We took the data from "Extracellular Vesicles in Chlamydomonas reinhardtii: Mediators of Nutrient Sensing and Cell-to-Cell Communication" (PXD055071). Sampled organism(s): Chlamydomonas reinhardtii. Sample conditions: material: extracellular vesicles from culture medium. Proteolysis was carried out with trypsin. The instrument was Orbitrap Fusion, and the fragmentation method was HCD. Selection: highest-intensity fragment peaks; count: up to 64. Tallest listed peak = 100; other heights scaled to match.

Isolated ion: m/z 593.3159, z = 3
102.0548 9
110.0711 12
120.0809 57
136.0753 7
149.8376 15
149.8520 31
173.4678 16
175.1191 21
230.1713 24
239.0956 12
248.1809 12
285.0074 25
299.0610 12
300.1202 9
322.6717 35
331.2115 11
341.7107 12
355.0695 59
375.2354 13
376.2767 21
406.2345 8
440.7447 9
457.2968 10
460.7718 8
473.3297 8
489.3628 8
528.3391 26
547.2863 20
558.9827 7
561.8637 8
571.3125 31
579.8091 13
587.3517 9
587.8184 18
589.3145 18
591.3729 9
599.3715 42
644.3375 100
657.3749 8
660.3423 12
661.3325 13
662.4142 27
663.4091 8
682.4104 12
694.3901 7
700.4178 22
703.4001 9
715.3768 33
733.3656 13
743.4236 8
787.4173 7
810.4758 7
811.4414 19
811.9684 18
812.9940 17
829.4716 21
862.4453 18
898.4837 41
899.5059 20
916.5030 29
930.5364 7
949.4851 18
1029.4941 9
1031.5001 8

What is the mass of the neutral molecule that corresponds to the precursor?
That works out to 1776.926 Da: (m/z − 1.00728) × 3.

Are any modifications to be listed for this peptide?
Yes. Modification(s): a TMT 6/10/11-plex tag on the N-terminus.

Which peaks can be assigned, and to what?
175.12 (y1+ +R), 375.24 (y3+ +TV), 547.29 (y5+ +GD), 644.34 (y6+ +P), 322.67 (y6++), 715.38 (y7+ +A), 862.45 (y8+ +F), 949.49 (y9+ +S), 661.33 (y13++), 457.30 (b2+ +(tmt)-NL), 528.34 (b3+ +A), 599.37 (b4+ +A), 700.42 (b5+ +T), 829.47 (b6+ +E), 916.50 (b7+ +S), 682.41 (b5-H2O+), 811.44 (b6-H2O+), 898.48 (b7-H2O+), 102.05 (immonium E), 120.08 (immonium F), 230.17 (cleaved tag)

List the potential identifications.
(tmt)-NLAATESFAPGDTVR
Assignment confidence: 0.99

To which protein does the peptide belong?
Uncharacterized protein (CHLRE_09g392867v5, A0A2K3DCH9), residues 1431 to 1445 (other genes whose proteins hold it: 1).